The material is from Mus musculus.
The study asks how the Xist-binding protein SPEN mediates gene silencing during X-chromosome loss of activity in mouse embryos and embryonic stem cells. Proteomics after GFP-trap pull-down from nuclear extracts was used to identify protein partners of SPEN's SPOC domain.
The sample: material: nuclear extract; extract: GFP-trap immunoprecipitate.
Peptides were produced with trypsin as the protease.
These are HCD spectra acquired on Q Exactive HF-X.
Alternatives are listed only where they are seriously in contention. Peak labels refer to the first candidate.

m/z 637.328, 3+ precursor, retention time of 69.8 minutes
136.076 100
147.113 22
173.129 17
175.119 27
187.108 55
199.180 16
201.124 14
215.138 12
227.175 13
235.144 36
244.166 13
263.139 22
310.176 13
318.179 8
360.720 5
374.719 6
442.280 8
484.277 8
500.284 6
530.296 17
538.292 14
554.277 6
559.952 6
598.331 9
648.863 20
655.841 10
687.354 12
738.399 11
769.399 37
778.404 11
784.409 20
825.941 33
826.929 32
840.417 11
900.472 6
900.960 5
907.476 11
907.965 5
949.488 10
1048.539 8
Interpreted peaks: 147.113 (y1 +K); 310.176 (y2 +Y); 484.277 (y8^2); 598.331 (y10^2 +LD); 655.841 (y11^2 +D); 784.409 (y14^2 +GSL); 187.108 (a2); 136.076 (imm(Y))
Peptide candidates:
#1 DVQGSLDLDGRFSPLYK (90%)
Modifications: none
Chemical formula: C85H132N22O28
Calculated mass: 1908.9581 Da
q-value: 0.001
Precursor neutral mass: 1908.962 Da
Order not shown by the fragments: D1-Q3, G4-L6, L8-D9, G10-L15